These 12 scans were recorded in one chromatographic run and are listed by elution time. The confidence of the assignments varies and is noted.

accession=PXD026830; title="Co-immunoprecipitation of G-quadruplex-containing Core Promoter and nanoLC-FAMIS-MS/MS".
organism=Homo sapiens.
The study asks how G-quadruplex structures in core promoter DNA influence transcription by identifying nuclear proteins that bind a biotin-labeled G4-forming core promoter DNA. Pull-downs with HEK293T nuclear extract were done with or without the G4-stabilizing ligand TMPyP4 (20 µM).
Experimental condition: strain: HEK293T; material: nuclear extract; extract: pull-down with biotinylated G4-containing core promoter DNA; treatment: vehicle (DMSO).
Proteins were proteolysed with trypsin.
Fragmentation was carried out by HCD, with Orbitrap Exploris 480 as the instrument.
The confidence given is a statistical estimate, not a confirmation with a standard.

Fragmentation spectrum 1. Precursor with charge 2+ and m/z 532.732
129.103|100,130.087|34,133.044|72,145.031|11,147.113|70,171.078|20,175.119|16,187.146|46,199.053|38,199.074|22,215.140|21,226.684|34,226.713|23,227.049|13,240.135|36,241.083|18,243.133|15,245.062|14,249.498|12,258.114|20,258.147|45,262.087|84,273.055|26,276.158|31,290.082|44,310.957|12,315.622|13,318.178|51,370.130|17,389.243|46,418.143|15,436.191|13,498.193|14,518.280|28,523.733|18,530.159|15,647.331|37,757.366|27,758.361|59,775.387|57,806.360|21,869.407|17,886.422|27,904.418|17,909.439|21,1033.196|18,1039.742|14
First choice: C[Carbamidomethyl]EQEELEK
Confidence: near certain
Assigned peaks:
mz,ion
129.103,y1-18
130.087,y1-17
133.044,a1
147.113,y1
258.147,y2-18
262.087,a2
276.158,y2
290.082,b2
389.243,y3
418.143,b3
518.280,y4
523.733,precursor-18^2
530.159,b4-17
647.331,y5
757.366,y6-18
758.361,y6-17
775.387,y6
886.422,y7-18
904.418,y7

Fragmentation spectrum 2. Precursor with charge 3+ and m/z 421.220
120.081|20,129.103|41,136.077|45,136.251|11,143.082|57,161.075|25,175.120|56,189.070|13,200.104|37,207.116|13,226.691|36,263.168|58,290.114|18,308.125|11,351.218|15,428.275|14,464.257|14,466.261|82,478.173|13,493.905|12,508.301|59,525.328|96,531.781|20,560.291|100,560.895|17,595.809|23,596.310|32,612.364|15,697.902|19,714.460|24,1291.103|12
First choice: AAGMGSYVPPRR
Confidence: near certain
Assigned peaks:
mz,ion
136.077,immonium Y
143.082,b2
161.075,int. GM-28
175.120,y1
189.070,int. GM
200.104,b3
263.168,y4^2
290.114,int. GSY-18
308.125,int. GSY
351.218,int. PPR
428.275,y3
466.261,y8^2
508.301,y4-17
525.328,y4
531.781,y9^2
560.291,y10^2
595.809,y11^2
596.310,y11^2 isotope

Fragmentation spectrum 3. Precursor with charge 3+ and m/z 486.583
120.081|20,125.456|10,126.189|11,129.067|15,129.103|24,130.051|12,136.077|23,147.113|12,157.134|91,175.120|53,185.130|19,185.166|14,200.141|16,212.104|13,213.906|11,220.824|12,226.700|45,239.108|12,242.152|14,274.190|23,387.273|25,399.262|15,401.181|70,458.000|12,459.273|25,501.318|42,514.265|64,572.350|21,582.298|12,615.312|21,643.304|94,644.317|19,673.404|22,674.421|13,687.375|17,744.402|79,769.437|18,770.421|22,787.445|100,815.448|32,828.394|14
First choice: REDLEAGGENLVR
Confidence: near certain
Assigned peaks:
mz,ion
129.067,int. AG
175.120,y1
274.190,y2
387.273,y3
401.181,b3
501.318,y4
514.265,b4
615.312,a5
643.304,b5
687.375,y6
744.402,y7
815.448,y8
828.394,b8

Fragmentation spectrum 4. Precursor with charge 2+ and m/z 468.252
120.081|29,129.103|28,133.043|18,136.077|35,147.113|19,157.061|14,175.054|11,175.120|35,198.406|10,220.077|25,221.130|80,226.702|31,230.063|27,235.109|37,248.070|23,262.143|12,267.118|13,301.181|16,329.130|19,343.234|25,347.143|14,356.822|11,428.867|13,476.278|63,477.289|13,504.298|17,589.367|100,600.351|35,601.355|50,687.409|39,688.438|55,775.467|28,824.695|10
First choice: C[Carbamidomethyl]SVLSTLR
Confidence: near certain
Assigned peaks:
mz,ion
133.043,a1
175.120,y1
220.077,a2
230.063,b2-18
248.070,b2
329.130,b3-18
347.143,b3
476.278,y4
589.367,y5
688.438,y6
775.467,y7

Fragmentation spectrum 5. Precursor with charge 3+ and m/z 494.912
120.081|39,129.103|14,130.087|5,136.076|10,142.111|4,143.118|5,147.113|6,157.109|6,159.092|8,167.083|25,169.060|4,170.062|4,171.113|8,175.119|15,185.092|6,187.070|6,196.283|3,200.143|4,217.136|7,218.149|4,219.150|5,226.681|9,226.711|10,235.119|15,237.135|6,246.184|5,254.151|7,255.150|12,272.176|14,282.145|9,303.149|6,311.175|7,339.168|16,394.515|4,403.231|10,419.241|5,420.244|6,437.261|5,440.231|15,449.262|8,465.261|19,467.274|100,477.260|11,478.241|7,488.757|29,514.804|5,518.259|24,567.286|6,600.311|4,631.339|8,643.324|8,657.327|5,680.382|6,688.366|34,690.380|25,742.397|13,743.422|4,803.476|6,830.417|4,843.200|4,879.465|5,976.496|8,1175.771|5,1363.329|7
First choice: EMFVPHVMEHVK
Confidence: near certain
Assigned peaks:
mz,ion
120.081,immonium F
129.103,y1-18
130.087,y1-17
147.113,y1
246.184,y2
440.231,y7^2
488.757,y8^2
643.324,y5
742.397,y6
879.465,y7
976.496,y8

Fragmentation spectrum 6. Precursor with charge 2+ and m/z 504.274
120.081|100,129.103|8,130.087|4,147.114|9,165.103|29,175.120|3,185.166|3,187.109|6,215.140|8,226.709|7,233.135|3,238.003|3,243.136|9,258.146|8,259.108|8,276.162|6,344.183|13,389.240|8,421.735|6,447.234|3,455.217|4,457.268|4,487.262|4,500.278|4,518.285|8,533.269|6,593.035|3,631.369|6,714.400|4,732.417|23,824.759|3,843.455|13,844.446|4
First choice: FQTLELEK
Confidence: near certain
Assigned peaks:
mz,ion
120.081,immonium F
129.103,y1-18
130.087,y1-17
147.114,y1
215.140,int. TL
243.136,int. LE
258.146,y2-18
259.108,b2-17
344.183,int. TLE
389.240,y3
421.735,y7-18^2
457.268,int. TLEL
500.278,y4-18
518.285,y4
631.369,y5
714.400,y6-18
732.417,y6
843.455,y7-17

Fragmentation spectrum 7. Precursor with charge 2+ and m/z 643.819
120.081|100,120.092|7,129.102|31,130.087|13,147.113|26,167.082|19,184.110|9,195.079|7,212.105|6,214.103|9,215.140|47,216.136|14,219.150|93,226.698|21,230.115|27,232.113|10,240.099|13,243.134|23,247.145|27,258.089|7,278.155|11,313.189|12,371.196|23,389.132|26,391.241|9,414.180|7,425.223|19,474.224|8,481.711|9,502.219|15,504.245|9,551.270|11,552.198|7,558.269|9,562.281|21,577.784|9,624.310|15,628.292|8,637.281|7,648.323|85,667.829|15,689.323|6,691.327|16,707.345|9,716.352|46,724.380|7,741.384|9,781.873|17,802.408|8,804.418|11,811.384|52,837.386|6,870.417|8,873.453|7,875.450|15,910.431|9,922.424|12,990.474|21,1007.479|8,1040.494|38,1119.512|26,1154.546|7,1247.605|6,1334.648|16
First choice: FVTQYPC[Carbamidomethyl]MIK
Confidence: near certain
Assigned peaks:
mz,ion
120.081,immonium F
129.102,y1-18
130.087,y1-17
147.113,y1
219.150,a2
247.145,b2
389.132,int. PC[Carbamidomethyl]M
391.241,y3
502.219,int. PC[Carbamidomethyl]MI
551.270,y4
552.198,int. YPC[Carbamidomethyl]M
648.323,y5
811.384,y6
922.424,y7-17
1040.494,y8

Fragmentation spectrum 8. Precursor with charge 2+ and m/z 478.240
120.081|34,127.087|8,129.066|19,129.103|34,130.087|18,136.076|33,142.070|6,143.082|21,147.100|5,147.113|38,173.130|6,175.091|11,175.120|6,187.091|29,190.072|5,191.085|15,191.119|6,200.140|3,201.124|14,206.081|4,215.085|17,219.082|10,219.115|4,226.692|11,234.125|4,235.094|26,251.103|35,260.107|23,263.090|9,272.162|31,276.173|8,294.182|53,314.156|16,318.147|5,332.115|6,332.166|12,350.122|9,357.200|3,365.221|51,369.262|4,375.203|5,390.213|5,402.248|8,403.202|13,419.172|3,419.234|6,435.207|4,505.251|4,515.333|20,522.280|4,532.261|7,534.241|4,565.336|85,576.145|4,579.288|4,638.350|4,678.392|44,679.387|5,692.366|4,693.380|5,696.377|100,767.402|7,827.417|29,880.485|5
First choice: GAMMSIAFK
Confidence: near certain
Assigned peaks:
mz,ion
120.081,immonium F
129.066,b2
129.103,y1-18
130.087,y1-17
147.113,y1
173.130,int. SI-28
191.085,int. MS-28
191.119,int. AF-28
201.124,int. SI
219.082,int. MS
219.115,int. AF
235.094,int. MM-28
260.107,b3
263.090,int. MM
272.162,int. SIA
276.173,y2-18
294.182,y2
314.156,int. MSI-18
332.166,int. MSI
350.122,int. MMS
365.221,y3
403.202,int. MSIA
565.336,y5
696.377,y6
827.417,y7

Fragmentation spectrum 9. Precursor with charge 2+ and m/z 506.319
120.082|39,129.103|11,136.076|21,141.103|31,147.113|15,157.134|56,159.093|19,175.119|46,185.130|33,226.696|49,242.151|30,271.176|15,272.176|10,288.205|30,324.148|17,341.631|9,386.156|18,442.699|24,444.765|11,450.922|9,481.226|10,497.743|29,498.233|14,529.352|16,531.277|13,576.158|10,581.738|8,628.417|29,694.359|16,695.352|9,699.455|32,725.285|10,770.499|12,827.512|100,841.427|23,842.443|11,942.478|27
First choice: ALGAAVQLLR
Confidence: near certain
Assigned peaks:
mz,ion
157.134,a2
175.119,y1
185.130,b2
242.151,b3
271.176,y2-17
288.205,y2
529.352,y4
628.417,y5
699.455,y6
770.499,y7
827.512,y8

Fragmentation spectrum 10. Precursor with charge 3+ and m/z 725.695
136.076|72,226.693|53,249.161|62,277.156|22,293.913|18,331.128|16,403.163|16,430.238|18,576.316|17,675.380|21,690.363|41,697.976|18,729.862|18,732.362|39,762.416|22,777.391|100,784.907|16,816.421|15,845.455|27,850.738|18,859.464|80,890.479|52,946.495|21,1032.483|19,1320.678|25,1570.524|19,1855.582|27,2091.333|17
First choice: LLSEGVC[Carbamidomethyl]TNDNIPSVSSINR
Confidence: toss-up
Assigned peaks:
mz,ion
430.238,y8^2
576.316,y5
675.380,y6
762.416,y7
859.464,y8

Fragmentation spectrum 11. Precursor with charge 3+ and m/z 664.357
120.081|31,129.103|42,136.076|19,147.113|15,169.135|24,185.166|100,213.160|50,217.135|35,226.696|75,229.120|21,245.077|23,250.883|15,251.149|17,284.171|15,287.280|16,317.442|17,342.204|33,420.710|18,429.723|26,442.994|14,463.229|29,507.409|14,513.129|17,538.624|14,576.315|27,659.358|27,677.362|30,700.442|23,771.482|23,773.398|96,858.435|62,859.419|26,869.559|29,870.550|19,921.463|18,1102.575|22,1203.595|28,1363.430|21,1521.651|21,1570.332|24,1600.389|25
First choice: IVPVEHLTPFPC[Carbamidomethyl]GIFHK
Confidence: very likely
Assigned peaks:
mz,ion
120.081,immonium F
129.103,y1-18
147.113,y1
185.166,a2
213.160,b2
284.171,y2
429.723,y7^2
463.229,int. PVEH
576.315,int. PVEHL
677.362,int. PVEHLT
858.435,y7
1203.595,y10

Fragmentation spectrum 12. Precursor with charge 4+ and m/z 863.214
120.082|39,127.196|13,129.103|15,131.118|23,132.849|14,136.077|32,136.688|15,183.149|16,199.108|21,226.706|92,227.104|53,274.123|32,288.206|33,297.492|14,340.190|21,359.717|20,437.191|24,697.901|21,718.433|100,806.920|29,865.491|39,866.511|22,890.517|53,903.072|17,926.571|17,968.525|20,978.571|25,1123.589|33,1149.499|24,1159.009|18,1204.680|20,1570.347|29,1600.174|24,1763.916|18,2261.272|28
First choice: FPIRLEGLVLTHQQFSSYEPELFPGLIYR
Confidence: toss-up
Assigned peaks:
mz,ion
120.082,immonium F
136.077,immonium Y
340.190,int. PEL
359.717,y6^2
718.433,y6
865.491,y7
968.525,b17-18^2
978.571,y8
1123.589,b19^2
1204.680,y10